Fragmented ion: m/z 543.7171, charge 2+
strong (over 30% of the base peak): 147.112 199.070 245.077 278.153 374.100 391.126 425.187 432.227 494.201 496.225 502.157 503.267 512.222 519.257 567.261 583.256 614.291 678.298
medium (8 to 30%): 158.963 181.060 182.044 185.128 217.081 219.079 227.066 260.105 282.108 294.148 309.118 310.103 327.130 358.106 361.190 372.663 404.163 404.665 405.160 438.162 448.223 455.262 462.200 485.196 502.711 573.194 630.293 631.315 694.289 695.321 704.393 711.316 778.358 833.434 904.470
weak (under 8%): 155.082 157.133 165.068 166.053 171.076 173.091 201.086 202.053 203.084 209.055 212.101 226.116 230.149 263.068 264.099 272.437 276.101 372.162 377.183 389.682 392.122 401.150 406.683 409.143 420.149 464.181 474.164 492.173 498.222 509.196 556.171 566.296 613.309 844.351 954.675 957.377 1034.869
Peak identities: {"y1+": 147.112, "y2+": 294.148, "y3+": 425.187, "y4+": 496.225, "y5+": 567.261, "y6+": 695.321, "y8+": 957.377, "b2+": 245.077, "y2-CH4SO+": 230.149, "y3-CH4SO+": 361.190, "y4-CH4SO+": 432.227, "y5-CH4SO+": 503.267, "y6-NH3+": 678.298, "y7-CH4SO+": 778.358, "b2-H2O+": 227.066, "b3-H2O+": 374.100, "b4-H2O+": 502.157, "b5-H2O+": 573.194, "a2+": 217.081, "internal-DM[Oxidation]Q": 391.126}
Proposed sequence: EDM[Oxidation]QAAMM[Oxidation]K
Confidence: tentative, 50%
Alternative assignments: EDM[Oxidation]QAAM[Oxidation]MK - tentative, 50%
Same sequence; the site is what is uncertain.

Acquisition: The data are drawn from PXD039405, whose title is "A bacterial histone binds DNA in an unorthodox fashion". Experimental condition: organism: Bdellovibrio bacteriovorus; material: cells; extract: whole cell extract; method: Q Exactive, HCD, 120 min gradient. For digestion, trypsin was used. Method used for fragmentation: HCD.